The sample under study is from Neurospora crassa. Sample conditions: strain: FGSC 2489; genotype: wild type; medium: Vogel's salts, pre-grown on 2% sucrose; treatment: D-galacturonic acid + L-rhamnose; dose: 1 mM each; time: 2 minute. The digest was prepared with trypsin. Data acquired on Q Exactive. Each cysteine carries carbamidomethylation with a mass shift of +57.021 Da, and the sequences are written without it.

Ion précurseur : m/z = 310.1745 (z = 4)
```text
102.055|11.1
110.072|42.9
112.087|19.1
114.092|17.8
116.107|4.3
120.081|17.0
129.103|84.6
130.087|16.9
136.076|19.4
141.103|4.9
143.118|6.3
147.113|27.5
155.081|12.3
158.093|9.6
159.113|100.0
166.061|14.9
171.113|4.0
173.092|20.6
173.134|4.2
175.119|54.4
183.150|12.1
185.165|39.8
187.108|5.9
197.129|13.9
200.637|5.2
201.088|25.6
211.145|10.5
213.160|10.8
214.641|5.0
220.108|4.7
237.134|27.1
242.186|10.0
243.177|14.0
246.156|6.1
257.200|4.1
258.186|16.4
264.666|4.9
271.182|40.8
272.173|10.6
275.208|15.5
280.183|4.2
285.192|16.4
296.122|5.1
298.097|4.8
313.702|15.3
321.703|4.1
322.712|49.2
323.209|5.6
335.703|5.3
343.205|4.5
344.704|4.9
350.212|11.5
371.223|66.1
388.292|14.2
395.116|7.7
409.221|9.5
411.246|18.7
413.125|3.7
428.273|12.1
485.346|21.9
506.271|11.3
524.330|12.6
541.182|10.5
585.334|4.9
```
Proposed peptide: VHCDQLPLKK, probability 0.99
Mods: only the fixed ones
Elemental formula: C54H92N16O15S
Calculated monoisotopic mass: 1236.6649 Da
Mass error: +3.2 ppm
Matched intensity: 24%
Cleavages seen: 5 of 9
From protein: Cell wall biogenesis protein phosphatase Ssd1 (gul-1, Q1K842)
Location: 1156-1165
Neutral mass: 1236.669 Da
Interpreted peaks: 129.103: y1-H2O; 110.072: immonium H; 147.113: y1; 237.134: b2; 485.346: y4; 130.087: y1-NH3; 275.208: y2; 388.292: y3; 243.177: y4^2+; 257.200: y2-H2O